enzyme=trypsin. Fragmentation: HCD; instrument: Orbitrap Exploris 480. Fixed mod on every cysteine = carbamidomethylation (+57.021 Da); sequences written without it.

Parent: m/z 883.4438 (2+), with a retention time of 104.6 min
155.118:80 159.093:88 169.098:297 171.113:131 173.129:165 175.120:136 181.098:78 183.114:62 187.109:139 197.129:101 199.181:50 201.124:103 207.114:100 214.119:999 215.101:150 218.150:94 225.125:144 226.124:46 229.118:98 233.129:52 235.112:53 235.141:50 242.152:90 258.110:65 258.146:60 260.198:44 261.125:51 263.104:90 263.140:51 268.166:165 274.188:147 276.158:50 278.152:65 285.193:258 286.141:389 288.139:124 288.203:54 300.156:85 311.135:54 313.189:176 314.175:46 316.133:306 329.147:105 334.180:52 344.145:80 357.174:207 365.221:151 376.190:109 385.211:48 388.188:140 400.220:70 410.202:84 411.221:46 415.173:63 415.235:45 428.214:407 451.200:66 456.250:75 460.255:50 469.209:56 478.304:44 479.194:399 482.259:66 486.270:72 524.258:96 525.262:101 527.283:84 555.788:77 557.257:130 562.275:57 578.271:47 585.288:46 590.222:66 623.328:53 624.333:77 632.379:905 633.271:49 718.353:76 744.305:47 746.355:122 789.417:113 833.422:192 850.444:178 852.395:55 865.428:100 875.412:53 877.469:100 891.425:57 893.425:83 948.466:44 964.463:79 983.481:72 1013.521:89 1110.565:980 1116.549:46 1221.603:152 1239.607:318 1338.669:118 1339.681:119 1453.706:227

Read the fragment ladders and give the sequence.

With m/z 883.4438 and charge 2+, the precursor has a neutral mass of 1764.873 Da.

With water plus a proton (19.018) as the starting point, the y ladder from the C-terminus reads:
y2 218.150: +199.132 = a mass that would fit A + K
y3 365.221: +147.071 = F
y4 478.304: +113.083 = L/I
y6 632.379: +154.075 = a mass that would fit G + P
y ion 850.444: +218.065 = a mass that would fit A + M(+15.99), or M + S
y ion 1013.521: +163.077 = Y
y ion 1110.565: +97.044 = P
y ion 1239.607: +129.042 = E
y ion 1338.669: +99.062 = V
y ion 1453.706: +115.037 = D
Remainder from the last y ion to MH+: 312.17 = unidentified residues

b-ion ladder, read starting at the N-terminus, from a single proton (1.007):
b ion 214.119: +213.112 = a mass that would fit G + R, or N + V
b ion 313.189: +99.070 = V
b ion 428.214: +115.025 = D
b ion 527.283: +99.069 = V

Together the steps give {213.112}VDVEPY{218.065}{154.075}LF{199.132}, with each open stretch written as its mass. L = Leu or Ile.

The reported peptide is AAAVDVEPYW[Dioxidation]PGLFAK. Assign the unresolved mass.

AAA accounts for the 213.112 gap (calc. 213.111).
W[Dioxidation] accounts for the 218.065 gap (calc. 218.069).
PG accounts for the 154.075 gap (calc. 154.074).
AK accounts for the 199.132 gap (calc. 199.132).
The whole peptide comes to 1764.872 Da, against 1764.873 measured.

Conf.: good, 90%
Fragment assignments:
- y2, 218.150
- y3, 365.221
- y4, 478.304
- y6, 632.379
- y7, 850.444
- y8, 1013.521
- y9, 1110.565
- y9 2+, 555.788
- y10, 1239.607
- y11, 1338.669
- y12, 1453.706
- b3, 214.119
- b4, 313.189
- b5, 428.214
- b6, 527.283
- y2-NH3, 201.124
- y7-NH3, 833.422
- y10-H2O, 1221.603
- y12-H2O 2+, 718.353
- b5-H2O, 410.202
- a4, 285.193
- a5, 400.220
- int. AV, 171.113
- int. VE, 229.118
- int. PY-CO, 233.129
- int. AAV, 242.152
- int. PY, 261.125
- int. PGL, 268.166
- int. AVD, 286.141
- int. VDV, 314.175
- int. DVE, 344.145
- int. AVDV, 385.211
- int. PGLF, 415.235
- int. PYW[Dioxidation], 479.194
- int. PGLFA, 486.270
- int. PYW[Dioxidation]PG, 633.271
- int. PYW[Dioxidation]PGL, 746.355
- Imm-W, 159.093
- y11 iso1, 1339.681